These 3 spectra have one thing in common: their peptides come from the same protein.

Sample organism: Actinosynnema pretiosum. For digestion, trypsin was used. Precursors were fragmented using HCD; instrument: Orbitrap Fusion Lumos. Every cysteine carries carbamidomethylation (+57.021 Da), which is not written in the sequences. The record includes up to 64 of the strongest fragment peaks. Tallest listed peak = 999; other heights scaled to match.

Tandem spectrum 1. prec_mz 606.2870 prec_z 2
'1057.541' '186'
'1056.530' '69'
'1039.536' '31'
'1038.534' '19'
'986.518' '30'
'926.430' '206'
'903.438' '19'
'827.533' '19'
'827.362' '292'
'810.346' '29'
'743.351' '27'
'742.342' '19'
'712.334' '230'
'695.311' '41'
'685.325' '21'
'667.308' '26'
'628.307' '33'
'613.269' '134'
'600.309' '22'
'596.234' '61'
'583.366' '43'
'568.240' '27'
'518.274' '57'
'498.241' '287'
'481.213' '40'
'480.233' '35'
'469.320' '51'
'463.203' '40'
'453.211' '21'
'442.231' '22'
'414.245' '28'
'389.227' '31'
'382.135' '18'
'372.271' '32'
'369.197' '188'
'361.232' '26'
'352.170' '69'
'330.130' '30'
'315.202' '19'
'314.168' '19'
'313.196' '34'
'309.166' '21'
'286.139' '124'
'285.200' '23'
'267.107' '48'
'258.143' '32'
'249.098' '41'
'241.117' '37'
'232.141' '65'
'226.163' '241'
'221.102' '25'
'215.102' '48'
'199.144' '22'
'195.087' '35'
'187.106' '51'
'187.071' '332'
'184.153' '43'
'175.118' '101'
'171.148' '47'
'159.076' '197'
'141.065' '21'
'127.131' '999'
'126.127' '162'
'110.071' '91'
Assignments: y1 +R 175.118 | y2 +G 232.141 | y3 +H 369.197 | y4 +E 498.241 | y5 +D 613.269 | y6 +V 712.334 | y7 +D 827.362 | y8 +V 926.430 | b2 +DA 187.071 | b3 +V 286.139 | y3-17 352.170 | y4-18 480.233 | y4-17 481.213 | y6-17 695.311 | a2 159.076 | a3 258.143 | VV-28 internal 171.148 | VD-28 internal 187.106 | HG internal 195.087 | VV internal 199.144 | VD internal 215.102 | EH-18 internal 249.098 | EH internal 267.107 | VVD internal 314.168 | DVD internal 330.130 | DEH internal 382.135 | imm(H) 110.071
First choice: DAVVDVDEHGR, 0.99

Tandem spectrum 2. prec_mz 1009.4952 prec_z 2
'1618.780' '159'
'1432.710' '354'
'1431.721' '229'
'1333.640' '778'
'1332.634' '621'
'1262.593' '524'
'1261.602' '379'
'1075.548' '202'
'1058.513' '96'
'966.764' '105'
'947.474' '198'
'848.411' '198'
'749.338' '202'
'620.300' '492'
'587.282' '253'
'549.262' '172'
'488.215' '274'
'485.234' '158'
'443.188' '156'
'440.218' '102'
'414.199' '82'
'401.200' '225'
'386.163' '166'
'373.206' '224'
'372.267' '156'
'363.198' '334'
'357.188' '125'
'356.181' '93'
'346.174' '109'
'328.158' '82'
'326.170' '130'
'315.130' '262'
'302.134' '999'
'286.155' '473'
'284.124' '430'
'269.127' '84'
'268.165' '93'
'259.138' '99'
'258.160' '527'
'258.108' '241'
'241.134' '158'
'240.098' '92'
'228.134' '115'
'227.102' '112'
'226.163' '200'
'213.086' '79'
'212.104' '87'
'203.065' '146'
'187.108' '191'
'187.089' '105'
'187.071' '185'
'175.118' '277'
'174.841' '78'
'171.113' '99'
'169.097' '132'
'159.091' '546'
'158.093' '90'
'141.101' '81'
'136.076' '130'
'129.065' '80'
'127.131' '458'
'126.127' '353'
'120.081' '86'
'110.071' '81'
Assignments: y1 +R 175.118 | y3 +ST 363.198 | y5 +GE 549.262 | y6 +A 620.300 | y7 +E 749.338 | y8 +V 848.411 | y9 +V 947.474 | y10 +Q 1075.548 | y12 +GE 1261.602 | y13 +A 1332.634 | y14 +V 1431.721 | b2 +VS 187.108 | b3 +D 302.134 | b4 +V 401.200 | b5 +W 587.282 | y1-17 158.093 | y2-18 258.160 | y2-17 259.138 | y3-17 346.174 | y10-17 1058.513 | b2-18 169.097 | b3-18 284.124 | a4 373.206 | AG internal 129.065 | VA internal 171.113 | GE internal 187.071 | SD internal 203.065 | QV internal 228.134 | EQ-18 internal 240.098 | EQ internal 258.108 | VW internal 286.155 | GEQ internal 315.130 | GEQV internal 414.199 | SDVW internal 488.215 | imm(W) 159.091 | y13 isotope 1333.640
First choice: VSDVWVAGEQVVEAGESTR, 0.99

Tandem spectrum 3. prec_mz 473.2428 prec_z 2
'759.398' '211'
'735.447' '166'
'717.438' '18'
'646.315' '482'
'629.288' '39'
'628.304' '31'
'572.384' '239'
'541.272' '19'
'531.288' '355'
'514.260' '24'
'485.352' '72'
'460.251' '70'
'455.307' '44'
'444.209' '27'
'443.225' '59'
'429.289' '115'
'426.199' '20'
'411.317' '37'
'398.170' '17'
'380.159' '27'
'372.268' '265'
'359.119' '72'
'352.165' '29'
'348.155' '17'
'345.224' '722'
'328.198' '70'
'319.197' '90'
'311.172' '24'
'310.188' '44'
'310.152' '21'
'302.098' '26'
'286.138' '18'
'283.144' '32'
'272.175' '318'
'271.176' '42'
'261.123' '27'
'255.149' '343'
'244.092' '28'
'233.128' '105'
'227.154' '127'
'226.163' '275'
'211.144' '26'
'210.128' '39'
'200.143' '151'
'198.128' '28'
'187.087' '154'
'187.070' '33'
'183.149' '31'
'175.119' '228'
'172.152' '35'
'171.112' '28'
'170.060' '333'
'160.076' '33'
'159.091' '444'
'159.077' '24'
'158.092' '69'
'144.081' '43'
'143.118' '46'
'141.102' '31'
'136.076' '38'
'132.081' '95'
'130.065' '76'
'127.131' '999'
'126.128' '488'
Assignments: y1 +R 175.119 | y3 +GL 345.224 | y4 +D 460.251 | y5 +A 531.288 | y6 +D 646.315 | y7 +I 759.398 | y1-17 158.092 | y2-17 271.176 | y3-17 328.198 | y4-17 443.225 | y5-17 514.260 | y6-18 628.304 | y6-17 629.288 | a2 272.175 | ADG internal 244.092 | DGL internal 286.138 | DAD internal 302.098 | DADG internal 359.119 | imm(W) 159.091
First choice: WIDADGLR, 0.99

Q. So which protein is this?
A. Amidohydrolase family protein (KCV87_20860, A0AA45L359).

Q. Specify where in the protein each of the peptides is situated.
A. DAVVDVDEHGR (22-32), WIDADGLR (165-172), VSDVWVAGEQVVEAGESTR (398-416).

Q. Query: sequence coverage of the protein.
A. Coverage by residue: 38 of 434 (9%).